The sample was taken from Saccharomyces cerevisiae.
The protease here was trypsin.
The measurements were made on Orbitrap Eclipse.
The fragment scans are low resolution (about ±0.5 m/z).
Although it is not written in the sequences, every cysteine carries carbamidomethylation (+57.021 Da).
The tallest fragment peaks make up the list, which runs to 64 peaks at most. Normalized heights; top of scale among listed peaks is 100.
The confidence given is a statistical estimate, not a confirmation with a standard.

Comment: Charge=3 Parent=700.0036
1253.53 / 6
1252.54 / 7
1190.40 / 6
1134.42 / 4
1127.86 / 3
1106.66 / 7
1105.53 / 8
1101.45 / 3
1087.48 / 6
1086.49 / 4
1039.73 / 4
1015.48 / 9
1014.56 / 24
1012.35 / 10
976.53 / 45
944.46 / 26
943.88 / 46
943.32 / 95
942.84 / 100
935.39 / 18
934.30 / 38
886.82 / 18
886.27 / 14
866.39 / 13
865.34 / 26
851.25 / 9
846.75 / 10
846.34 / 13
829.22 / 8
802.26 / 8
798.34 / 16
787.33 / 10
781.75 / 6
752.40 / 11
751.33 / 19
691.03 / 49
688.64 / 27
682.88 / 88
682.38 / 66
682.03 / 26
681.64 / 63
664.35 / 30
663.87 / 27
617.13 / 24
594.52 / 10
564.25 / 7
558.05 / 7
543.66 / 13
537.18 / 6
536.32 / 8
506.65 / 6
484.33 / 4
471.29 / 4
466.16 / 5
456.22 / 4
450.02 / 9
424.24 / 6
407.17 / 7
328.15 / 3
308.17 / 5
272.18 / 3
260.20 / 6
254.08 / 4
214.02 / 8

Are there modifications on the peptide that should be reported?
No, none to report.

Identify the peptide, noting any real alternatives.
NVLDKEEEEFNSQEFLK - very high

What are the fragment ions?
* 260.20 = y_2
* 407.17 = y_3
* 536.32 = y_4
* 664.35 = y_5
* 751.33 = y_6
* 865.34 = y_7
* 1012.35 = y_8
* 506.65 = y_8 2+
* 829.22 = y_13 2+
* 886.82 = y_14 2+
* 942.84 = y_15 2+
* 214.02 = b_2
* 1086.49 = b_9
* 543.66 = b_9 2+
* 617.13 = b_10 2+
* 781.75 = b_13 2+
* 846.34 = b_14 2+
* 976.53 = b_16 2+
* 1252.54 = y_10-H2O
* 682.38 = b_6-NH3
* 752.40 = y_6 iso1
* 866.39 = y_7 iso1

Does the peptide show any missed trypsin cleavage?
The number of missed sites is 1: after K5.

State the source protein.
Autophagy-related protein 11 (ATG11, Q12527), residues 353 to 369.

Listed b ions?
b2, b9, b10, b13, b14 and b16.